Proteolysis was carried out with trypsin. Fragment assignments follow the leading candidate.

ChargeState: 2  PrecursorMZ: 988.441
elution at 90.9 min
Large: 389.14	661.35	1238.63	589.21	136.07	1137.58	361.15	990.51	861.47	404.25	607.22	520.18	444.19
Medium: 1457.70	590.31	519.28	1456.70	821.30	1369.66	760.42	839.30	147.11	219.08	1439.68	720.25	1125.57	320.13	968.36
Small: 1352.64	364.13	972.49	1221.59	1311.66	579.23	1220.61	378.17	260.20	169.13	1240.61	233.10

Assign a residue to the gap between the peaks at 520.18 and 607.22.
Subtraction gives 87.04, which matches the residue mass of serine (S) (87.03).

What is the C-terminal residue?
Lysine, written K.

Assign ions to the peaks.
y1+ (147.11) | y2+ (260.20) | y4+ (404.25) | y5+ (519.28) | y6+ (590.31) | y7+ (661.35) | y8+ (760.42) | y9+ (861.47) | y10+ (990.51) | y11+ (1137.58) | y12+ (1238.63) | y13+ (1369.66) | y14+ (1456.70) | b3+ (389.14) | b4+ (520.18) | b5+ (607.22) | b7+ (839.30) | y10-H2O+ (972.49) | y12-H2O+ (1220.61) | y12-NH3+ (1221.59) | y13-NH3+ (1352.64) | y14-NH3+ (1439.68) | b5-H2O+ (589.21) | b6-H2O+ (720.25) | b7-H2O+ (821.30) | b8-H2O+ (968.36) | a3+ (361.15) | a5+ (579.23) | internal-MS (219.08) | internal-MT (233.10) | internal-SMT (320.13) | internal-TFE (378.17) | y14+ M+1 (1457.70)

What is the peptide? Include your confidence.
(pyro)-QNYMSMTFETVAADGSIK
Est. probability: 0.99
Close rivals: none found

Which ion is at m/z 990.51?
Peak at m/z 990.51, assigned y10+: the last 10 residues (ETVAADGSIK), charge 1+.

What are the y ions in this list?
y1, y2, y4, y5, y6, y7, y8, y9, y10, y11, y12, y13 and y14.

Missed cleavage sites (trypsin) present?
The peptide contains none.